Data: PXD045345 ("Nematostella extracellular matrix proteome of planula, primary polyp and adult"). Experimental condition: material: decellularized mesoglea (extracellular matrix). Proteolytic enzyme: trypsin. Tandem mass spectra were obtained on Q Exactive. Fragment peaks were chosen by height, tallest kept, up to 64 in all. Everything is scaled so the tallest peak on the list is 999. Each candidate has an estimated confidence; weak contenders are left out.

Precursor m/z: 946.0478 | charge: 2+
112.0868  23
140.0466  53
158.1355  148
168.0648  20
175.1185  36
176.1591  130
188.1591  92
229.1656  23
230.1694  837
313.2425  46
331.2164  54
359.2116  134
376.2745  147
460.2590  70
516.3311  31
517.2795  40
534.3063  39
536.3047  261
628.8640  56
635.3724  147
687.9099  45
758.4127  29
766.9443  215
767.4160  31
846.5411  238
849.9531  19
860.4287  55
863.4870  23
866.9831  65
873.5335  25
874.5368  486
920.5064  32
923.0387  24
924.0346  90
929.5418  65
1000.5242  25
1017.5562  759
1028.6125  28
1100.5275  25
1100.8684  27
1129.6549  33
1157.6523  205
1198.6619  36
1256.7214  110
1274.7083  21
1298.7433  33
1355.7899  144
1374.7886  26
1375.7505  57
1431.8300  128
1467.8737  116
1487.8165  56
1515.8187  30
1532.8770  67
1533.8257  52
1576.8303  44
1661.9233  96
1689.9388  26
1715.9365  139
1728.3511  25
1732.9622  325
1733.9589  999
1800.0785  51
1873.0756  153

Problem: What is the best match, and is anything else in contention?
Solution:
  (tmt)-ETGK(tmt)PGEVVC(cam)K(tmt): very strong

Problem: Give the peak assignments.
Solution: 376.2745 is y1, 536.3047 is y2, 635.3724 is y3, 863.4870 is y5, 920.5064 is y6, 1017.5562 is y7, 687.9099 is y8^2, 1431.8300 is y9, 1532.8770 is y10, 766.9443 is y10^2, 359.2116 is b1, 460.2590 is b2, 517.2795 is b3, 874.5368 is b4, 1028.6125 is b6, 1157.6523 is b7, 1256.7214 is b8, 628.8640 is b8^2, 1355.7899 is b9, 1515.8187 is b10, 758.4127 is b10^2, 1000.5242 is y7-17, 331.2164 is a1, 846.5411 is a4, 1129.6549 is a7, 1487.8165 is a10, 516.3311 is int(TGK(tmt)), 230.1694 is cleaved tag

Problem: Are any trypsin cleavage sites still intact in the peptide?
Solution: None present.

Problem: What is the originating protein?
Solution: UspA domain-containing protein (NEMVEDRAFT_v1g244537, A7SDN9), residues 110 to 120.